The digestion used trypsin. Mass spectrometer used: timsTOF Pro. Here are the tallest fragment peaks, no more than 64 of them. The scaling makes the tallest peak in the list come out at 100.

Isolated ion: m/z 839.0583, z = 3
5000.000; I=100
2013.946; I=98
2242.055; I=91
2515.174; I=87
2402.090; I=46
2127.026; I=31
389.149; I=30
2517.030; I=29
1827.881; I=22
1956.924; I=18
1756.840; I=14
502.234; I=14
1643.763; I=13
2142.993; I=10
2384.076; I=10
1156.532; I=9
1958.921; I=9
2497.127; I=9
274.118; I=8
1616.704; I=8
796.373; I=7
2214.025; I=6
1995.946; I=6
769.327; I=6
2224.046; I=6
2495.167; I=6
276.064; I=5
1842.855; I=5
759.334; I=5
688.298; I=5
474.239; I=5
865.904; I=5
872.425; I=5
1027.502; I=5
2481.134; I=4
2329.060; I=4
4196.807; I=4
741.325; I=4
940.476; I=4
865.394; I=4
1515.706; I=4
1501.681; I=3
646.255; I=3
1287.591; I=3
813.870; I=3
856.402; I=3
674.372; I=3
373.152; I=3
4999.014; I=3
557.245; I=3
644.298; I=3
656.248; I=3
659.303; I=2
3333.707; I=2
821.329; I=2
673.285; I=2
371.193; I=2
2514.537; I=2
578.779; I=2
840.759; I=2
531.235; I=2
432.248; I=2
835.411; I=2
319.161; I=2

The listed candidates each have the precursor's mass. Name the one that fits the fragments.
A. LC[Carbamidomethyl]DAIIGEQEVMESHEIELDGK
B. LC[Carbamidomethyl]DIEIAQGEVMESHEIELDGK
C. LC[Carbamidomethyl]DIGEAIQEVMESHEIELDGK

Chosen: C (LC[Carbamidomethyl]DIGEAIQEVMESHEIELDGK). Matched b and y ions stand at 17 for A, 17 for B and 22 for C.

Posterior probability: 0.99
Peak labels:
* 276.064 = int(C[Carbamidomethyl]D)
* 319.161 = y3
* 371.193 = int(IQE)
* 389.149 = b3
* 432.248 = y4
* 474.239 = a4
* 502.234 = b4
* 578.779 = y10 2+
* 644.298 = y11 2+
* 674.372 = y6
* 688.298 = b6
* 741.325 = b7-H2O
* 759.334 = b7
* 813.870 = y14-NH3 2+
* 872.425 = b8
* 940.476 = y8
* 1027.502 = y9
* 1287.591 = y11
* 1515.706 = y13
* 1643.763 = y14
* 1756.840 = y15
* 1827.881 = y16
* 1956.924 = y17
* 1995.946 = y18-H2O
* 2013.946 = y18
* 2127.026 = y19
* 2224.046 = y20-H2O
* 2242.055 = y20
* 2384.076 = y21-H2O
* 2402.090 = y21
* 2515.174 = precursor